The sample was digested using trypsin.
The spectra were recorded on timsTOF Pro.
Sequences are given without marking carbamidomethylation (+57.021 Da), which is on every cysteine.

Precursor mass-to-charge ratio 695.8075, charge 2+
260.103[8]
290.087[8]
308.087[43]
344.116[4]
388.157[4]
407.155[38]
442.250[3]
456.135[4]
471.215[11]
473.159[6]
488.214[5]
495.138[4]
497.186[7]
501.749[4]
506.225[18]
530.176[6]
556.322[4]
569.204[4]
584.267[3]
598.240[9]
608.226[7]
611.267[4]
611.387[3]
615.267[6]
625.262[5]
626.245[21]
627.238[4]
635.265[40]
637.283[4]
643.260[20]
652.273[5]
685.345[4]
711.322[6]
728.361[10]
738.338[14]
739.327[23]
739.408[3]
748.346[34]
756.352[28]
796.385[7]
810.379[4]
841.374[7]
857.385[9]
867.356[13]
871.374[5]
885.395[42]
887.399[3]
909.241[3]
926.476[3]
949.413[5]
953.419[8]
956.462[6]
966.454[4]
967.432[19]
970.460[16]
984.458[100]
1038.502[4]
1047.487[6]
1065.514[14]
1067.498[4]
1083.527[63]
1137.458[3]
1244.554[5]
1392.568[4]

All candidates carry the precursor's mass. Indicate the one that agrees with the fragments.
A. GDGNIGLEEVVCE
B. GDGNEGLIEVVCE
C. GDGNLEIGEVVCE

B, that is, GDGNEGLIEVVCE. Per candidate, the matched b and y ions number 10 for A, 14 for B and 10 for C.

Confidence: 99%
Peak assignments: 308.087: y2 +CE | 407.155: y3 +V | 506.225: y4 +V | 635.265: y5 +E | 748.346: y6 +I | 1047.487: y9 +EGL | 344.116: b4 | 473.159: b5 +E | 530.176: b6 +G | 643.260: b7 +L | 756.352: b8 +I | 885.395: b9 +E | 984.458: b10 +V | 1083.527: b11 +V | 488.214: y4-H2O | 456.135: b5-NH3 | 625.262: b7-H2O | 626.245: b7-NH3 | 738.338: b8-H2O | 739.327: b8-NH3 | 966.454: b10-H2O | 967.432: b10-NH3 | 1065.514: b11-H2O | 615.267: a7 | 956.462: a10 | 260.103: internal VC